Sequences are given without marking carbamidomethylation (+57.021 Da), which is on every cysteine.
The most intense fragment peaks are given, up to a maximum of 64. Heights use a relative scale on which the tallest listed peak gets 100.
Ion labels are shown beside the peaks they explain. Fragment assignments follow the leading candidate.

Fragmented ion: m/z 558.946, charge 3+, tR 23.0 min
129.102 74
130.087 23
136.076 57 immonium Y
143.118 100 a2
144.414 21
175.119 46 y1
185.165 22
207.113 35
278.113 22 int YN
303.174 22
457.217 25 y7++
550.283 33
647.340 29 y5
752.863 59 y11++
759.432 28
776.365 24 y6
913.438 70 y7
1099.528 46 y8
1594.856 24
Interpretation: AVYNKWHETELER, probability 0.99
Chemical formula: C75H111N21O23
From protein: Stress response protein ish1 (ASPBRDRAFT_125142, A0A1L9UJN0)
Species: Aspergillus brasiliensis
Neutral mass: 1673.816 Da

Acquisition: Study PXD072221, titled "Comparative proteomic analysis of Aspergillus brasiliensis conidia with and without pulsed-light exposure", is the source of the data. Sample species: Aspergillus brasiliensis CBS 101740. Recorded for this sample: strain: CBS 101740; material: conidia; treatment: pulsed light; dose: 1.24 J/cm2. The digesting enzyme was trypsin. The peptides were measured on Q Exactive HF.